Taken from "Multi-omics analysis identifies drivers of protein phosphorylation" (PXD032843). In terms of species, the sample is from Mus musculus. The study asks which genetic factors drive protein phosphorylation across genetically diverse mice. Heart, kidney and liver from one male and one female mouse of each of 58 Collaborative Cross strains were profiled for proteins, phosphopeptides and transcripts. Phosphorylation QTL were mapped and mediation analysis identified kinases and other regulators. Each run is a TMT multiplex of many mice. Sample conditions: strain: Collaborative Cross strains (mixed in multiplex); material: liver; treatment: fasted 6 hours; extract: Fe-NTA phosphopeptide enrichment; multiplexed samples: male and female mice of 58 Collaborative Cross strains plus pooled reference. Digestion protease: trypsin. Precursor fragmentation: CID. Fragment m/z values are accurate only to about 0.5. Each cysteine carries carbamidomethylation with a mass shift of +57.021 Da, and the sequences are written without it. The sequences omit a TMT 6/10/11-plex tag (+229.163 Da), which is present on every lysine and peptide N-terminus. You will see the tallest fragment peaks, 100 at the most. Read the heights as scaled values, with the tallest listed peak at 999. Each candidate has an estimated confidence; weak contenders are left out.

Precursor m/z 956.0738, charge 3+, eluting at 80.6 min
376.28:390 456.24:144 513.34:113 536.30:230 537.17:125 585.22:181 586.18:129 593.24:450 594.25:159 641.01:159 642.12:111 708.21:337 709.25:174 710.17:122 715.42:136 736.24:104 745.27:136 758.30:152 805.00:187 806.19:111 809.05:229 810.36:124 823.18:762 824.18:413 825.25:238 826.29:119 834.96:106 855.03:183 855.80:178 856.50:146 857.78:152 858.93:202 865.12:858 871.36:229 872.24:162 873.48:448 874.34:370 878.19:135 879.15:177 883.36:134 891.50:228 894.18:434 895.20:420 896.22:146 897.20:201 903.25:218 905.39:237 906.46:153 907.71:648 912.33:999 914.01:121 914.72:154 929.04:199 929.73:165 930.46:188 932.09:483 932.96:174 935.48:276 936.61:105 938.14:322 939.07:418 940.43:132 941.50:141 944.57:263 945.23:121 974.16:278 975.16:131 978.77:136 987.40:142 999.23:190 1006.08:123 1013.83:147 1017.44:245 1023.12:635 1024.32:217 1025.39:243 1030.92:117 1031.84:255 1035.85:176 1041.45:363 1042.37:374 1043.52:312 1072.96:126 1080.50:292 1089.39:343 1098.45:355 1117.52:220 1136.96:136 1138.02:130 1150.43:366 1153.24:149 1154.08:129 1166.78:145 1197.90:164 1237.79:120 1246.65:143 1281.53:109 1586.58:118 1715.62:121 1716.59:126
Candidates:
1. ILEGDNGLDS(ph)DM(ox)EEEADDGCK	confident, 99%
Modifications: phosphorylation on S10 and oxidation on M12
Monoisotopic mass: 2865.1975 Da
Share of listed intensity explained: 29%
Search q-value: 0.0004
Protein: Caspase activity and apoptosis inhibitor 1 (Caap1, Q8VDY9)
Precursor neutral mass: 2865.200 Da
Peak labels: 376.28 [y1]; 456.24 [b2]; 536.30 [y2]; 585.22 [b3]; 593.24 [y3]; 594.25 [y3 13C]; 708.21 [y4]; 709.25 [y4 13C]; 809.05 [b13-H3PO4++]; 823.18 [y5]; 824.18 [y5 13C]; 857.78 [b13++]; 871.36 [b6]; 872.24 [b6 13C]; 873.48 [b14-H3PO4++]; 894.18 [y6]; 938.14 [b15-H3PO4++]; 1023.12 [y7]; 1024.32 [y7 13C]; 1030.92 [b17-H3PO4++]; 1041.45 [b8]; 1281.53 [y9]